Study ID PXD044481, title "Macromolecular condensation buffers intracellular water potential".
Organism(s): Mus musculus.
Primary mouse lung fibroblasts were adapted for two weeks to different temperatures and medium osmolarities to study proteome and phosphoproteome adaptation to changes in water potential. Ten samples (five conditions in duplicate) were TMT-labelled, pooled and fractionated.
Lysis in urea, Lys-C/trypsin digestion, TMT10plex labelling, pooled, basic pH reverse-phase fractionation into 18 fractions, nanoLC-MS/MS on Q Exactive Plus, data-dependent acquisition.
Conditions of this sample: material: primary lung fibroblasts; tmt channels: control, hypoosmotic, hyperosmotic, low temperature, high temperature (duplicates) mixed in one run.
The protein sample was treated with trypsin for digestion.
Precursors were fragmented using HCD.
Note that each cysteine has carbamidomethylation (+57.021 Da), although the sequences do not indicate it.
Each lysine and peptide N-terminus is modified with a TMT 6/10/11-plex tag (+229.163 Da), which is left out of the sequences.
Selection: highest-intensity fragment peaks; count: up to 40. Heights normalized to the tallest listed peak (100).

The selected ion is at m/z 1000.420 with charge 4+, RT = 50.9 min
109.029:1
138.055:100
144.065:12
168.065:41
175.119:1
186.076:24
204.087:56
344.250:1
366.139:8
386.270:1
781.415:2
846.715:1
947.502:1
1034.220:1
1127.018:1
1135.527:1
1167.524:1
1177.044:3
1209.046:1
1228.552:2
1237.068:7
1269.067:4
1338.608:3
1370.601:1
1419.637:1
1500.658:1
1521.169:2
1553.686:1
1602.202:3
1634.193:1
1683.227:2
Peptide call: unassigned